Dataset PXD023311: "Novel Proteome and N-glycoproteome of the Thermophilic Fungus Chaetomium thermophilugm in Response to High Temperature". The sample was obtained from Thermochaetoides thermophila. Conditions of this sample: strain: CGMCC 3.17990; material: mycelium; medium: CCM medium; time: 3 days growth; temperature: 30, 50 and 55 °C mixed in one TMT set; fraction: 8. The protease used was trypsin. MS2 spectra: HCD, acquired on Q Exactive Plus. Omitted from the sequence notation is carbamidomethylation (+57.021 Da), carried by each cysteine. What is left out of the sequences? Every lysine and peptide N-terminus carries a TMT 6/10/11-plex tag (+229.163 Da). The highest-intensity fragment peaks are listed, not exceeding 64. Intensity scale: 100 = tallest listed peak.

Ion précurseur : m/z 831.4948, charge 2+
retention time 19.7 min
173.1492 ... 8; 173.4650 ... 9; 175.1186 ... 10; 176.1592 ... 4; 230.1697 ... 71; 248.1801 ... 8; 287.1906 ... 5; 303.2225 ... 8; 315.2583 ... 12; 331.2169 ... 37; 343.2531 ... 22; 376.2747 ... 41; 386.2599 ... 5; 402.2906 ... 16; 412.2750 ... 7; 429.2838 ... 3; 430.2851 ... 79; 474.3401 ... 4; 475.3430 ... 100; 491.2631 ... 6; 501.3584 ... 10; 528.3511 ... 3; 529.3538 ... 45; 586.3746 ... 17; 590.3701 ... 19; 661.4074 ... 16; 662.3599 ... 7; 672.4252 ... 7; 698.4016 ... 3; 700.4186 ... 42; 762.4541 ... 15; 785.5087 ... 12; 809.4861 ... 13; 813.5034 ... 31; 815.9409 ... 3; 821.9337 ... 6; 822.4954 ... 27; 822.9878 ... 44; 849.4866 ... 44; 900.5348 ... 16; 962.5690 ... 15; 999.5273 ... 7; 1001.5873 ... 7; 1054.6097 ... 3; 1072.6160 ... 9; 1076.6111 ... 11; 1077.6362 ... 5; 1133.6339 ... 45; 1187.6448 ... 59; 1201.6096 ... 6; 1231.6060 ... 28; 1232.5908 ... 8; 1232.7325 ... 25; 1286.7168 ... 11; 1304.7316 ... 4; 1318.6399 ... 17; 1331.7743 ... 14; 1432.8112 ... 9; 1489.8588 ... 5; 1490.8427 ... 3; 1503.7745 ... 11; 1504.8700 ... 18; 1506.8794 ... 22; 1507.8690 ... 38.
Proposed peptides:
1) TVVGNISTADVK: 99%
Molecular formula: C67[13C]8H130N16[15N]2O23 | Calculated mass: 1660.9765 Da | Matched intensity: 72% | Protein match: CBS domain-containing protein (CTHT_0048910, G0SB51) | Position in protein: 342-353 | Species: Chaetomium thermophilum | Neutral mass: 1660.975 Da
Ion assignments: 230.1697 tag ion, 303.2225 a1+, 331.2169 b1+, 376.2747 y1+, 402.2906 a2+, 412.2750 b2-H2O+, 430.2851 b2+, 475.3430 y2+, 501.3584 a3+, 529.3538 b3+, 586.3746 b4+, 590.3701 y3+, 661.4074 y4+, 672.4252 a5+, 700.4186 b5+, 762.4541 y5+, 785.5087 a6+, 813.5034 b6+, 822.4954 precursor-H2O++, 822.9878 precursor-NH3++, 849.4866 y6+, 900.5348 b7+, 962.5690 y7+, 1001.5873 b8+, 1054.6097 b9-H2O+, 1072.6160 b9+, 1076.6111 y8+, 1133.6339 y9+, 1187.6448 b10+, 1286.7168 b11+, 1331.7743 y11+
Likely co-fragmented peptide: LSPGGGATEMAVSVR/2 at m/z 830.95, with 175.1186 y1+, 662.3599 y6+, 698.4016 b6+, 999.5273 b9+, 1201.6096 b11+, 1231.6060 y13+, 1318.6399 y14+